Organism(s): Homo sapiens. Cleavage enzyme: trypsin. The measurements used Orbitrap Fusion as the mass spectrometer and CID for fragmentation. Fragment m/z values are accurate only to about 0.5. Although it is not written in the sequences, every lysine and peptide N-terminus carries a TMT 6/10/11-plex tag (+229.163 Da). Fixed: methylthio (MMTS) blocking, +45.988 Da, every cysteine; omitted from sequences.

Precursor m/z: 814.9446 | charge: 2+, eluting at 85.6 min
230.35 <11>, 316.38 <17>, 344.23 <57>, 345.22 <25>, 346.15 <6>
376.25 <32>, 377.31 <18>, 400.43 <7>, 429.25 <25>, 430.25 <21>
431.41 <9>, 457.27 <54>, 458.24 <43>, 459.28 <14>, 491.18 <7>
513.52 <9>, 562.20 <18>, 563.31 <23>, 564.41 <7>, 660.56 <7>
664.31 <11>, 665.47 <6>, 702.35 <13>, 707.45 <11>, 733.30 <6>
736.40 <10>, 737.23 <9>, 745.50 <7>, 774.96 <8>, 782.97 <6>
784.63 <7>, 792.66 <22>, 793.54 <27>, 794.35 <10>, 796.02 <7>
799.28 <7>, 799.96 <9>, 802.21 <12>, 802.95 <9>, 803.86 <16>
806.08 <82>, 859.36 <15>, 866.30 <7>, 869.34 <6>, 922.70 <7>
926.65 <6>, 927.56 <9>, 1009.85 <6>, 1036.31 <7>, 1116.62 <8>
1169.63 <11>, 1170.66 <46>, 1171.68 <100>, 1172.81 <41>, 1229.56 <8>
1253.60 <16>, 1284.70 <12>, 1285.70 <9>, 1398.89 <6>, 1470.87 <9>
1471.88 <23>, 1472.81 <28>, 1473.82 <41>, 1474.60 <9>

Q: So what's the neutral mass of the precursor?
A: Evaluating 2 × (m/z − 1.00728) gives 1627.875 Da.

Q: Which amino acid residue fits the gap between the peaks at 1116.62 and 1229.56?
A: With a residue mass of 113.08, leucine or isoleucine (L/I) matches the gap of 112.94.

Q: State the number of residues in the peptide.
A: 10 amino acid residues.

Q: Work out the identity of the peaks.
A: 806.08 = parent-H2O++; 376.25 = y1+; 1253.60 = b9+; 707.45 = y4+; 513.52 = b3+; 1229.56 = y8+; 1116.62 = y7+; 922.70 = b6+; 660.56 = b4+; 491.18 = y2+; 400.43 = b2+

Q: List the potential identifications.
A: AVLFCLSEDK
Probability: 99%